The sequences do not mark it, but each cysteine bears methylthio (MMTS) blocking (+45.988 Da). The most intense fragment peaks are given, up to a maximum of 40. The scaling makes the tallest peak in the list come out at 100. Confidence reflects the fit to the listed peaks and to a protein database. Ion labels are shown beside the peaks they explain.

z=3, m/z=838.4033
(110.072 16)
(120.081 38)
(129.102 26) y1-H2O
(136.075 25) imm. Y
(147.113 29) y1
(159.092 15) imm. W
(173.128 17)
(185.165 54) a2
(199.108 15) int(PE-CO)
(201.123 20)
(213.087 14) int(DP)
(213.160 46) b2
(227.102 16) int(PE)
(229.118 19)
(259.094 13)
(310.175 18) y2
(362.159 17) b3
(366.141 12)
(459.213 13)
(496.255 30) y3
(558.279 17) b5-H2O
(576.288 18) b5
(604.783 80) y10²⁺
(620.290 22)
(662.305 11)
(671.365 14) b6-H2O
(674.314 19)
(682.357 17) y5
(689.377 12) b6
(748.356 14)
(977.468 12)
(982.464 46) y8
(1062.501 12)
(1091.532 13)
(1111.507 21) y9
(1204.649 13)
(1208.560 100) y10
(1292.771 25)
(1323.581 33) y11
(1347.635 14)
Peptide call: LVCLTLATDDVDPEGNESVWYK, 55%; alternatively LVCLTLATDNVDPEGNESVWYK as its M+1 isotope, 35%

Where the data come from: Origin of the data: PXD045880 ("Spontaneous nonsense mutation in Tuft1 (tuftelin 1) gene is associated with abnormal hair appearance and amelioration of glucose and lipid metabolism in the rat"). The sample material stems from Rattus norvegicus. The sample: strain: BXH6 recombinant inbred; material: liver; genotype: wild type. Peptides were produced with trypsin as the protease. Note that the data were acquired on Orbitrap Exploris 480 with HCD fragmentation.